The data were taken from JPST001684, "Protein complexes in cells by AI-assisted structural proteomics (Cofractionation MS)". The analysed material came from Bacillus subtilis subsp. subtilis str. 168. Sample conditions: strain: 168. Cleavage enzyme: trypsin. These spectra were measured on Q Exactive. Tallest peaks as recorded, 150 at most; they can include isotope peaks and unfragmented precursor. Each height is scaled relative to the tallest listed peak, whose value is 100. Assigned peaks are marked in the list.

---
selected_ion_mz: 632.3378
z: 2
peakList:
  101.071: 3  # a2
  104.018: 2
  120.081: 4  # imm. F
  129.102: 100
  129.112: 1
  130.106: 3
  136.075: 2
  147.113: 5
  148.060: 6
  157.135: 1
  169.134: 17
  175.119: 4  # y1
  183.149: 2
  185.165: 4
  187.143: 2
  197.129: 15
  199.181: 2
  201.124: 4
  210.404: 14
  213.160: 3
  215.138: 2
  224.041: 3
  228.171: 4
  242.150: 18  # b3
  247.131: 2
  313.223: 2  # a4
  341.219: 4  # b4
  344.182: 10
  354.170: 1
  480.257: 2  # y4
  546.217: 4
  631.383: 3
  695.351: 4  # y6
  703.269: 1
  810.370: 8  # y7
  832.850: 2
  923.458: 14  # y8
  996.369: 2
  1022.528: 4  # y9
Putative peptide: GAIVIDNTSAFR, 0.99
Modified residues: none
Calculated mass: 1262.6619 Da
Precursor mass error: -0.7 ppm
Intensity explained: 23%
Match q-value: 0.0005
Source protein: Aspartate-semialdehyde dehydrogenase (asd, Q04797)
Location: 90-101
Organism: Bacillus subtilis
Order taken from the database: G1-I3, N7-T8, S9-F11